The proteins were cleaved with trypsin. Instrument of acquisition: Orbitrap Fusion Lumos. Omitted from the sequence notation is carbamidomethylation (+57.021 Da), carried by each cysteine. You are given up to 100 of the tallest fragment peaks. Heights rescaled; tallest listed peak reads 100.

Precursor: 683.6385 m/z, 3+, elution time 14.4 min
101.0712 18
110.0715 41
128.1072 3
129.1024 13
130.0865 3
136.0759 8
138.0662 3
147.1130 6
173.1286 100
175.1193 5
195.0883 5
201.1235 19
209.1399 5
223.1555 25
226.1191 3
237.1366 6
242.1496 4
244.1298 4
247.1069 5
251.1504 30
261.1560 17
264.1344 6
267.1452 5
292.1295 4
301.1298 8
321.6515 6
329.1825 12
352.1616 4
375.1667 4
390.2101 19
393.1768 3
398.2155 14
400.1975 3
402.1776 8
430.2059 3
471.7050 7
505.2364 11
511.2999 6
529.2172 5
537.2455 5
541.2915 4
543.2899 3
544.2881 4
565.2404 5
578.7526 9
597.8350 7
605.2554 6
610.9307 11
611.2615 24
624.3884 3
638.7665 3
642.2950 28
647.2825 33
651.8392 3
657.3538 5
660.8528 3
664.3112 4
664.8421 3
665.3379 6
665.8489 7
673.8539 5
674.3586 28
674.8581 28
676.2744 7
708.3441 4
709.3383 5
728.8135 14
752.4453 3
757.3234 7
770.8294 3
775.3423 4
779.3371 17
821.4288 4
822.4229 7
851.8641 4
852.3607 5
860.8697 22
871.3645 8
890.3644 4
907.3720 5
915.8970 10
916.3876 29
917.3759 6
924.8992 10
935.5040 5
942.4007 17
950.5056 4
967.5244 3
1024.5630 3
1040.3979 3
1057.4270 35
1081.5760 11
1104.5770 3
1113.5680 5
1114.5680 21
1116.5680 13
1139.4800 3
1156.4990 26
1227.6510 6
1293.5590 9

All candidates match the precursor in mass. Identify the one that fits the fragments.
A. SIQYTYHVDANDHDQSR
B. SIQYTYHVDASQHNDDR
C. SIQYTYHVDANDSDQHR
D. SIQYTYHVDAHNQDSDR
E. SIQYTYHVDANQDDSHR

Option A: SIQYTYHVDANDHDQSR. b and y ions with a match: 21 for A, 16 for B, 19 for C, 16 for D and 17 for E.

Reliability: very high
Peak assignments: 101.0712 imm. Q | 110.0715 imm. H | 136.0759 imm. Y | 173.1286 a2 | 175.1193 y1 | 201.1235 b2 | 209.1399 internal-HV-CO | 237.1366 internal-HV | 242.1496 internal-IQ | 264.1344 internal-QY-CO | 292.1295 internal-QY | 301.1298 internal-YH | 321.6515 y5++ | 329.1825 b3 | 352.1616 internal-HVD | 375.1667 internal-QYT-H2O | 390.2101 y3 | 393.1768 internal-QYT | 400.1975 internal-YHV | 402.1776 internal-TYH | 471.7050 y8++ | 505.2364 y4 | 529.2172 y9++ | 565.2404 internal-YTYH | 578.7526 y10++ | 638.7665 y11-NH3++ | 642.2950 y5 | 647.2825 y11++ | 728.8135 y12++ | 757.3234 y6 | 770.8294 y13-NH3++ | 779.3371 y13++ | 851.8641 y14-H2O++ | 852.3607 y14-NH3++ | 860.8697 y14++ | 871.3645 y7 | 915.8970 y15-H2O++ | 916.3876 y15-NH3++ | 924.8992 y15++ | 942.4007 y8 | 1040.3979 y9-NH3 | 1057.4270 y9 | 1139.4800 y10-NH3 | 1156.4990 y10 | 1293.5590 y11